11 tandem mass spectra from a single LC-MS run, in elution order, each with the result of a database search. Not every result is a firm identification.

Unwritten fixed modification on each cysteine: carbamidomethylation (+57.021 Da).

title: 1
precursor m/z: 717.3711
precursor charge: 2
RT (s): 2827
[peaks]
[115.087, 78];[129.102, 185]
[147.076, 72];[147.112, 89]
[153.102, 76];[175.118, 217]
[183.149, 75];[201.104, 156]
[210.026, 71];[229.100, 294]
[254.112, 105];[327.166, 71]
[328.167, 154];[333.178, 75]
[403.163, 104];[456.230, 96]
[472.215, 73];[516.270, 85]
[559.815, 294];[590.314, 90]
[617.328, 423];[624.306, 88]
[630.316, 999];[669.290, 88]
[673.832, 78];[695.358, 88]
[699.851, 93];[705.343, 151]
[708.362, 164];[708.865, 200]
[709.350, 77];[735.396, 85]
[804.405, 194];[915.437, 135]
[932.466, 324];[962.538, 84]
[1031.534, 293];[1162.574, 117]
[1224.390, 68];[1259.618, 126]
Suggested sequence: AEDRQVSITASTR - 0.80
Identified fragments:
m/z 175.118: y1
m/z 472.215: b4
m/z 559.815: y10^2+
m/z 617.328: y11^2+
m/z 630.316: b12^2+
m/z 708.362: precursor-H2O^2+
m/z 708.865: precursor-H2O^2+ isotope
m/z 735.396: y7
m/z 1259.618: b12

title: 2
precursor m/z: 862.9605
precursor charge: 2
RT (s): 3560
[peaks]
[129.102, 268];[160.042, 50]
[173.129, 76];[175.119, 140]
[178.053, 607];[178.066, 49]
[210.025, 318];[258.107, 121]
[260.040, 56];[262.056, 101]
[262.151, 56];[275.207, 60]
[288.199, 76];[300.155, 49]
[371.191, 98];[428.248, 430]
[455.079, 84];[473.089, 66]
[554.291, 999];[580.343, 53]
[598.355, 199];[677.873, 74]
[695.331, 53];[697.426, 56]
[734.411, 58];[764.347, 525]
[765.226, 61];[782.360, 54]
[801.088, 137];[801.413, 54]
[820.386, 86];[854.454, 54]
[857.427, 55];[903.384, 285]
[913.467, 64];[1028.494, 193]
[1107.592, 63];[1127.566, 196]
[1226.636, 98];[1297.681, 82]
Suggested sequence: AGELKVVN(+0.98)GAAASQPPSK - 0.85
Error: -2.3 ppm
Identified fragments:
m/z 129.102: y1-H2O
m/z 258.107: b3
m/z 300.155: int. GEL
m/z 371.191: b4
m/z 428.248: y4
m/z 580.343: b6-H2O
m/z 598.355: b6
m/z 677.873: y14^2+
m/z 697.426: b7
m/z 734.411: y15^2+
m/z 854.454: precursor-NH3^2+
m/z 913.467: y10
m/z 1028.494: y11
m/z 1127.566: y12
m/z 1226.636: y13
m/z 1297.681: b14

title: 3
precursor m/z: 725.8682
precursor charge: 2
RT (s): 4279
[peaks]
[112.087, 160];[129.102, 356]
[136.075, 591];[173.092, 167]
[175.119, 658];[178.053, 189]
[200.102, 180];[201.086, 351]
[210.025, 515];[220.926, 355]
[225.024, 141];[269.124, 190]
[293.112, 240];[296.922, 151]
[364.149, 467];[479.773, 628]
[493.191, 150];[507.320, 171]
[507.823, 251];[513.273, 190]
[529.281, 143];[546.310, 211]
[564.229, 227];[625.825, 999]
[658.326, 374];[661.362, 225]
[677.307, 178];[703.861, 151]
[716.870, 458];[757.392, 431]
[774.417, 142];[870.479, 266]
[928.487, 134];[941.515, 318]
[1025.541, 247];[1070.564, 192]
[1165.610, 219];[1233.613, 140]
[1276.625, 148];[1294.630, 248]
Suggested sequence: AQ(+0.98)YEALVETNRR - 0.98
Error: +0.4 ppm
Identified fragments:
m/z 112.087: imm. R-NH3
m/z 136.075: imm. Y
m/z 173.092: a2
m/z 175.119: y1
m/z 201.086: b2
m/z 293.112: int. Q(+0.98)Y
m/z 364.149: b3
m/z 479.773: y8^2+
m/z 493.191: b4
m/z 529.281: y4-NH3
m/z 546.310: y4
m/z 564.229: b5
m/z 625.825: y10^2+
m/z 658.326: y5-NH3
m/z 677.307: b6
m/z 757.392: y6-NH3
m/z 774.417: y6
m/z 870.479: y7-NH3
m/z 941.515: y8-NH3
m/z 1070.564: y9-NH3
m/z 1233.613: y10-NH3

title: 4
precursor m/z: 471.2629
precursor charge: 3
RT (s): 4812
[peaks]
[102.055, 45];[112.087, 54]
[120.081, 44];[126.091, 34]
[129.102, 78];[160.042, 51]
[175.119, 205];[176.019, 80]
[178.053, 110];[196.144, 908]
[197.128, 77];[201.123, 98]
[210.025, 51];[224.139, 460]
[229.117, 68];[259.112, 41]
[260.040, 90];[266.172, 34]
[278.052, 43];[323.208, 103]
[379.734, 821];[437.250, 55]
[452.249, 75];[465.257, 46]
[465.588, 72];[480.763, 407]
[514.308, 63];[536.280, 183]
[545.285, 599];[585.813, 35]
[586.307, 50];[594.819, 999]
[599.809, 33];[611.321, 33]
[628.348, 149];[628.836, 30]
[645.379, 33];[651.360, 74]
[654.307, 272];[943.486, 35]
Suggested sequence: unidentified

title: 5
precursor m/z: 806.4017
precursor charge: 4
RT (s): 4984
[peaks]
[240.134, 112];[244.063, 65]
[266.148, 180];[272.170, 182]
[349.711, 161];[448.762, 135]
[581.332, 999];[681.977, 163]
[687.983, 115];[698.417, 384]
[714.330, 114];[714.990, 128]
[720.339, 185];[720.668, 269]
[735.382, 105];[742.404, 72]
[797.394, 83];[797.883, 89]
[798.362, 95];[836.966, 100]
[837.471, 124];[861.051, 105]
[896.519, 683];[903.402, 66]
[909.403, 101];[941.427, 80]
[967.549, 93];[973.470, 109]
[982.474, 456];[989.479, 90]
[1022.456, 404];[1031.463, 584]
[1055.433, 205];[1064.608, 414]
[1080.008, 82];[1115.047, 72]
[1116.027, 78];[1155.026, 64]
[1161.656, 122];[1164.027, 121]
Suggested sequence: EKSATRPS(+79.97)PSPERSSTGPEPPAPTPLLAER - 0.25 or EKSATRPSPS(+79.97)PERSSTGPEPPAPTPLLAER - 0.15 or EKS(+79.97)ATRPSPSPERSSTGPEPPAPTPLLAER - 0.05
Identified fragments (best match):
m/z 240.134: b2-H2O
m/z 266.148: int. PPA
m/z 349.711: y6^2+
m/z 448.762: y8^2+
m/z 581.332: y11^2+
m/z 687.983: b19^3+
m/z 698.417: y6
m/z 896.519: y8
m/z 909.403: b17-H2O^2+
m/z 967.549: y9
m/z 982.474: b19-H3PO4^2+
m/z 1022.456: b19-H2O^2+
m/z 1031.463: b19^2+
m/z 1064.608: y10
m/z 1115.047: b22-H3PO4^2+
m/z 1155.026: b22-H2O^2+
m/z 1161.656: y11
m/z 1164.027: b22^2+

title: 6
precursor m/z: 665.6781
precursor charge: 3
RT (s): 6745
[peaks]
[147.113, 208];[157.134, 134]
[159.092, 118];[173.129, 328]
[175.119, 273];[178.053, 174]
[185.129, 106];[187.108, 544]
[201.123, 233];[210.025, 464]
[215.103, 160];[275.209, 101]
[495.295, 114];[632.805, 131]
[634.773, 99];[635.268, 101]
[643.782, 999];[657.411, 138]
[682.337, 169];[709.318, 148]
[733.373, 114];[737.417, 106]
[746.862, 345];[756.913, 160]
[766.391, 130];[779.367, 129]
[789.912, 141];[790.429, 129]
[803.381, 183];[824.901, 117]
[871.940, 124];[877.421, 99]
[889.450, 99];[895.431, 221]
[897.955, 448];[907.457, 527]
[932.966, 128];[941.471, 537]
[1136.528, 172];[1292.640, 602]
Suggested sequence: no reliable match

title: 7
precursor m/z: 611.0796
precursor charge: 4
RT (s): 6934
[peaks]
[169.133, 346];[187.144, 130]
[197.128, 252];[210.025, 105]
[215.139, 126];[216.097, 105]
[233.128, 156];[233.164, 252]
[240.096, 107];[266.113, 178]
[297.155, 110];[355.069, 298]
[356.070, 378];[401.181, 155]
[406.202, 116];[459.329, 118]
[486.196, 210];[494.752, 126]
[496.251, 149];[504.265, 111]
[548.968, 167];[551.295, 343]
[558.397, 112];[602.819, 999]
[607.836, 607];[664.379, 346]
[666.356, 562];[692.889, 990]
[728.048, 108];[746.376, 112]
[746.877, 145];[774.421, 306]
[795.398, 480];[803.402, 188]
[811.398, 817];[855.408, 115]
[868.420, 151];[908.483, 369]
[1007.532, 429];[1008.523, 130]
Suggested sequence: no peptide assigned

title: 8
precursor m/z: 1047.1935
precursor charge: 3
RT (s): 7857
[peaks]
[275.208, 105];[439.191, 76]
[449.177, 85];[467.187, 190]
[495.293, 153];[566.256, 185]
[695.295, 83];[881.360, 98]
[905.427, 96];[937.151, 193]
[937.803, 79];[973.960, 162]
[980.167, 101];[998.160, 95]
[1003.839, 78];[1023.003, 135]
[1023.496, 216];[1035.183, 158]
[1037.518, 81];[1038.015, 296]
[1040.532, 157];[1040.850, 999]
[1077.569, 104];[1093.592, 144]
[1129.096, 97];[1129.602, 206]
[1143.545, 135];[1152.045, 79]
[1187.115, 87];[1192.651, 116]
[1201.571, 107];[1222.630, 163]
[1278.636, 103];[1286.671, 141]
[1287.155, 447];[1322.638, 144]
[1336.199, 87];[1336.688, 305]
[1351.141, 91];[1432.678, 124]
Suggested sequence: EAEHVEADSGRLASELDHVQEVLEGYKK as its M+1 isotope - 0.90
Identified fragments:
m/z 275.208: y2
m/z 449.177: b4-H2O
m/z 467.187: b4
m/z 495.293: y4
m/z 566.256: b5
m/z 695.295: b6
m/z 881.360: b8
m/z 905.427: b17^2+
m/z 937.151: y25^3+
m/z 973.960: b18^2+
m/z 980.167: y26^3+
m/z 1003.839: y27^3+
m/z 1023.496: b19^2+
m/z 1040.850: precursor-H2O^3+
m/z 1077.569: y19-NH3^2+
m/z 1093.592: y9
m/z 1129.602: y20^2+
m/z 1143.545: b21-NH3^2+
m/z 1152.045: b21^2+
m/z 1187.115: y21^2+
m/z 1192.651: y10
m/z 1201.571: b22^2+
m/z 1222.630: y22^2+
m/z 1278.636: y23-NH3^2+
m/z 1287.155: y23^2+
m/z 1322.638: b24^2+
m/z 1336.688: y24^2+
m/z 1351.141: b25^2+
m/z 1432.678: b26^2+

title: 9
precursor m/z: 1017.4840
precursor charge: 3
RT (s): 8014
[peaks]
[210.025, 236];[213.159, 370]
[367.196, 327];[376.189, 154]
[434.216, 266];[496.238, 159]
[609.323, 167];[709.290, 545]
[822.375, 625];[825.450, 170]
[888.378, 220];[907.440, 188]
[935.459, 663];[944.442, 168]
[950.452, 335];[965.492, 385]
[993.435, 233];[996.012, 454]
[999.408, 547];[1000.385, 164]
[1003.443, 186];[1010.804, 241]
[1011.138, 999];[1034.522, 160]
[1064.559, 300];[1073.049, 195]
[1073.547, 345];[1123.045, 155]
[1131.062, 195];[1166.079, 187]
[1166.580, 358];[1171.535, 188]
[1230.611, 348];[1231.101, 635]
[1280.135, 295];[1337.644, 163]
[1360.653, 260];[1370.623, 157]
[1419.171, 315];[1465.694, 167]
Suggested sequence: EAECVEADSGRLSSELNHVQEVLEGYK as its M+2 isotope - 0.70 or EAECVEADSGRLSSELN(+0.98)HVQEVLEGYK as its M+1 isotope - 0.20
Identified fragments (best match):
m/z 367.196: y3
m/z 496.238: y4
m/z 609.323: y5
m/z 965.492: y8
m/z 1010.804: precursor-H2O^3+
m/z 1011.138: precursor-NH3^3+
m/z 1064.559: y9
m/z 1073.049: y19^2+
m/z 1073.547: y19^2+ isotope
m/z 1166.079: y21^2+
m/z 1166.580: y21^2+ isotope
m/z 1230.611: y22^2+
m/z 1280.135: y23^2+

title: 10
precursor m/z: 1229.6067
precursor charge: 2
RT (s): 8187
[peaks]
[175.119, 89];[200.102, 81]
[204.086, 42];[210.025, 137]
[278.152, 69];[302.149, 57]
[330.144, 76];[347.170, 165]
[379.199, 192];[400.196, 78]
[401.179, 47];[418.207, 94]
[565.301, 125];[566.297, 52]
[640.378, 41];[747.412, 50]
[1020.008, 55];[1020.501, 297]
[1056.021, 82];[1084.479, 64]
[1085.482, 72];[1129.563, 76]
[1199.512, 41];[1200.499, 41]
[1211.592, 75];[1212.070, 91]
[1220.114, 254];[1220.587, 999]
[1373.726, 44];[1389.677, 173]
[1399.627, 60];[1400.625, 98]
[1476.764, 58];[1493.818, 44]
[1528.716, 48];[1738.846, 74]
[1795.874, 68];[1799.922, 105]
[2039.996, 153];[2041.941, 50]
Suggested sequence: QAFAPFGPIKSIDMSWDSVTMK as its M+2 isotope - 0.90
Identified fragments:
m/z 200.102: b2
m/z 278.152: y2
m/z 302.149: int. PFG
m/z 330.144: b3-NH3
m/z 347.170: b3
m/z 379.199: y3
m/z 400.196: b4-H2O
m/z 401.179: b4-NH3
m/z 418.207: b4
m/z 565.301: y5
m/z 640.378: int. PFGPIK
m/z 1020.008: y18^2+
m/z 1020.501: y18^2+ isotope
m/z 1084.479: y9
m/z 1085.482: y9 isotope
m/z 1199.512: y10
m/z 1399.627: y12
m/z 1400.625: y12 isotope

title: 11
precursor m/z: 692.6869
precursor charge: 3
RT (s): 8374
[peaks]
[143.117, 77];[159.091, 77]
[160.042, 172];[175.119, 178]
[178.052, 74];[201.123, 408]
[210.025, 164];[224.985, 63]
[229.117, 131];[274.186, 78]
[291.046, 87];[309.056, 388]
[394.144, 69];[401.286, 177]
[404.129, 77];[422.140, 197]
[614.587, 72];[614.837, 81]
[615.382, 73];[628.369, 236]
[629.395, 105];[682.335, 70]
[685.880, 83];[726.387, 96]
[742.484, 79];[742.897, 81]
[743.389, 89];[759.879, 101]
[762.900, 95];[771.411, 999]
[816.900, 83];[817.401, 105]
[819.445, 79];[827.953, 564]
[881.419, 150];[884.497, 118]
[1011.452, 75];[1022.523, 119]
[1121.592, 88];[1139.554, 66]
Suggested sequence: DLEANVEALVEESNFLKR - 0.60
Identified fragments:
m/z 175.119: y1
m/z 201.123: a2
m/z 229.117: b2
m/z 1022.523: y8
m/z 1121.592: y9

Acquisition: Species listed for the study: Homo sapiens and Mus musculus. Peptides were produced with trypsin as the protease. Spectra were acquired on Q Exactive.